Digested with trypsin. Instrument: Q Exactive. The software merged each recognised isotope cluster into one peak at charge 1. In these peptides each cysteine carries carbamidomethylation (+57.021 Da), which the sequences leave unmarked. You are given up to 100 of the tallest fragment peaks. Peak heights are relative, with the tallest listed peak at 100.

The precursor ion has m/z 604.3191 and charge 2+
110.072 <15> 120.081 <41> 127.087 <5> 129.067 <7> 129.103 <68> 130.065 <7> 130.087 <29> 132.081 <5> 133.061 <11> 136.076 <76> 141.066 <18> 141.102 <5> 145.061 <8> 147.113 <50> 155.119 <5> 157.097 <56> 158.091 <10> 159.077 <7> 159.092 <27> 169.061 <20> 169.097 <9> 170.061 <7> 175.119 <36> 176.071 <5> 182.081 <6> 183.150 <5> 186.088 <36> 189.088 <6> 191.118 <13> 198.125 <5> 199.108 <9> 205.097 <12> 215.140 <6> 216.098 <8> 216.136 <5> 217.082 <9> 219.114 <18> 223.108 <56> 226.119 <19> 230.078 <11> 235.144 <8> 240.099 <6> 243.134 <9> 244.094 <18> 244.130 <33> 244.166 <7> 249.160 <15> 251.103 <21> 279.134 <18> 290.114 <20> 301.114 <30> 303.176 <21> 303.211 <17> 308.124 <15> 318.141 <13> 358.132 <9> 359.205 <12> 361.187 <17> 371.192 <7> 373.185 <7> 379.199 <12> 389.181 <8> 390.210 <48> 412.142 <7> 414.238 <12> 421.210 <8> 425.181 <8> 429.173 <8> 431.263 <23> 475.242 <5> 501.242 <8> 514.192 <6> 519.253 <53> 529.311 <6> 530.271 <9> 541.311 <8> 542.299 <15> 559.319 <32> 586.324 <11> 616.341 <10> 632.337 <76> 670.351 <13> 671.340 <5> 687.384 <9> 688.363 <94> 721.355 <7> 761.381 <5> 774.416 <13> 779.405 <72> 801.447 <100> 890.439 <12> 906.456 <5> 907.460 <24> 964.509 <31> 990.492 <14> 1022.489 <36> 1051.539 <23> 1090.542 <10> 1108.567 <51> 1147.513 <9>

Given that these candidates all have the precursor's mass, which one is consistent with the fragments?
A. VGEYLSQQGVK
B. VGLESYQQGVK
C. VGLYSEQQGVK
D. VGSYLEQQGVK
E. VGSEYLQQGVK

Choice D, VGSYLEQQGVK.

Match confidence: 0.99
Explained peaks: 147.113 = y1, 431.263 = y4, 559.319 = y5, 688.363 = y6, 801.447 = y7, 964.509 = y8, 1051.539 = y9, 1108.567 = y10, 157.097 = b2, 244.130 = b3, 130.087 = y1-NH3, 414.238 = y4-NH3, 542.299 = y5-NH3, 670.351 = y6-H2O, 671.340 = y6-NH3, 1090.542 = y10-H2O, 226.119 = b3-H2O, 389.181 = b4-H2O, 129.103 = a2, 216.136 = a3, 290.114 = internal GSY-H2O, 308.124 = internal GSY, 371.192 = internal LEQ, 421.210 = internal GSYL, 136.076 = imm(Y)